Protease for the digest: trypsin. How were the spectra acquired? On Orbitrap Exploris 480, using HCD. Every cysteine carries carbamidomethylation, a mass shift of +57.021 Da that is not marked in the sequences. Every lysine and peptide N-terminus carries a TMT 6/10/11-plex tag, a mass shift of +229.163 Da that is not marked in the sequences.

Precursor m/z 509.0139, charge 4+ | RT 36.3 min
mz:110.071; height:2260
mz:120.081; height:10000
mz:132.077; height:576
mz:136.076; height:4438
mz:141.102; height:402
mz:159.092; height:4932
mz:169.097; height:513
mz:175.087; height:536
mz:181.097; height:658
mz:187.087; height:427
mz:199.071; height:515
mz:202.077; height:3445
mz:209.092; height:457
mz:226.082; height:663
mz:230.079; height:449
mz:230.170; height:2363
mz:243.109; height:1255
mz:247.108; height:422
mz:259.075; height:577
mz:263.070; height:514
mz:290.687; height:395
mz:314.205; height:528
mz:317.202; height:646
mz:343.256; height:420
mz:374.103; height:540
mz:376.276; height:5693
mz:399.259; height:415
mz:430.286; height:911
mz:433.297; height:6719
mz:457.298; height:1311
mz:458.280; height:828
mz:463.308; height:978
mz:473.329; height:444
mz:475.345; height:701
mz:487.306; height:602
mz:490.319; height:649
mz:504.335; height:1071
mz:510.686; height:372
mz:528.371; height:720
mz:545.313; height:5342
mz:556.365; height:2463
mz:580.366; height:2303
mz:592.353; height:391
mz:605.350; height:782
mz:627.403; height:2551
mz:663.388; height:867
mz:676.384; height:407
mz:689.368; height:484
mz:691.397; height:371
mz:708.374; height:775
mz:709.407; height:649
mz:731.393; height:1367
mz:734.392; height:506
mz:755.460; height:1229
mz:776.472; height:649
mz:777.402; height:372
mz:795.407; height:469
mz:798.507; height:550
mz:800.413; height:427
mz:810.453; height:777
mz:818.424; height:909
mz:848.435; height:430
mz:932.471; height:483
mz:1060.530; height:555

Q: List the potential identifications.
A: SLDWSNQYTEFGK
Estimated probability: 99%
Alternative assignments: none in contention

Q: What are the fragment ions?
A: 120.08 imm. F | 136.08 imm. Y | 159.09 imm. W | 230.17 cleaved tag | 243.11 int(NQ) | 290.69 y3++ | 317.20 b1+ | 376.28 y1+ | 430.29 b2+ | 433.30 y2+ | 545.31 b3+ | 580.37 y3+ | 691.40 y4-H2O+ | 709.41 y4+ | 731.39 b4+ | 800.41 b5-H2O+ | 810.45 y5+ | 818.42 b5+ | 932.47 b6+ | 1060.53 b7+